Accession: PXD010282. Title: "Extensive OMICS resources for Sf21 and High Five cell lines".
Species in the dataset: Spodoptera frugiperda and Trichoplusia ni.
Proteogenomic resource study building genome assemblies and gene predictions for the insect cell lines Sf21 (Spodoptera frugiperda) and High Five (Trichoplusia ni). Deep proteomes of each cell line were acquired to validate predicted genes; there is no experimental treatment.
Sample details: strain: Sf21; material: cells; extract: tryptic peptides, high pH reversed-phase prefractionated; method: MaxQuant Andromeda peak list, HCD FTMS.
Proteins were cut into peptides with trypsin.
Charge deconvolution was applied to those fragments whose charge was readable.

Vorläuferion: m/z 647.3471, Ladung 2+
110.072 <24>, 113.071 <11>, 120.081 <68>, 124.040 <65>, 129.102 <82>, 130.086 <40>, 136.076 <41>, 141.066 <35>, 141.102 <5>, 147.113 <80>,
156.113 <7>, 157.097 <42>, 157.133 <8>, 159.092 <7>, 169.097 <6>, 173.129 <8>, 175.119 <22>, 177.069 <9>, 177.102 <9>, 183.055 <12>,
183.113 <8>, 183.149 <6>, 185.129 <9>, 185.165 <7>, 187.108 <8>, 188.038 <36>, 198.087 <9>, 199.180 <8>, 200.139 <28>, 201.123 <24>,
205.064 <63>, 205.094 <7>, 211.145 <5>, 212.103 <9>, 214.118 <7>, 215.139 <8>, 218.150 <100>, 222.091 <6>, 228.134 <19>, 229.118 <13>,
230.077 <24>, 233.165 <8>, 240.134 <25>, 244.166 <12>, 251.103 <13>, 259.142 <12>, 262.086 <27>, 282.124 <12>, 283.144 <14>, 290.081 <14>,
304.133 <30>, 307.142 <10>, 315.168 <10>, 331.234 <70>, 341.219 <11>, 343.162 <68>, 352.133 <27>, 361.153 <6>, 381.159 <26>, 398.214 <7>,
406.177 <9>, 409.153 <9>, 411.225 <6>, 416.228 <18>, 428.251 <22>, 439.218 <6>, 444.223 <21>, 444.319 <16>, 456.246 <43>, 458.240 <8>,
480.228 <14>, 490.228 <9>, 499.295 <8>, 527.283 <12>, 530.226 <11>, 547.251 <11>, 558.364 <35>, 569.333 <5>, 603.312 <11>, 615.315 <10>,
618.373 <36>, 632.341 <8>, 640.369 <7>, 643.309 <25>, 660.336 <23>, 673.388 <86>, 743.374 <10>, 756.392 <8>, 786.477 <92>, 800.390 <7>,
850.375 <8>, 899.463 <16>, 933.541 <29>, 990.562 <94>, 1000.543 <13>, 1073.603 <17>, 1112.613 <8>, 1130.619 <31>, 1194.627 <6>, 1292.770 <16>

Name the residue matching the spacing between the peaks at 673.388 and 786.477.
Subtraction gives 113.089, which matches the residue mass of leucine or isoleucine (L/I) (113.084).

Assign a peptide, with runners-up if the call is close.
VGM[Oxidation]GFIDNIIAK
Est. probability: 99%
Also possible: none close

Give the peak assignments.
218.150 (y2); 990.562 (y9); 786.477 (y7); 673.388 (y6); 129.102 (a2); 147.113 (y1); 331.234 (y3); 343.162 (internal IDN); 120.081 (imm(F)); 205.064 (internal GM[Oxidation]); 456.246 (internal IDNI); 157.097 (b2); 130.086 (y1-NH3); 558.364 (y5); 1130.619 (y11-CH4SO); 304.133 (b3); 933.541 (y8); 200.139 (y2-H2O); 352.133 (internal M[Oxidation]GF); 262.086 (internal GM[Oxidation]G); 240.134 (b3-CH4SO); 201.123 (y2-NH3); 230.077 (internal DN); 444.223 (b5-CH4SO); 228.134 (internal NI); 1073.603 (y10-CH4SO); 444.319 (y4); 899.463 (b9-CH4SO); 229.118 (internal ID); 341.219 (internal NII); 409.153 (internal GM[Oxidation]GF); 177.069 (internal GM[Oxidation]-CO); 185.129 (internal IA); 490.228 (internal FIDN); 850.375 (b8); 157.133 (internal IA-CO); 1194.627 (y11); 361.153 (b4)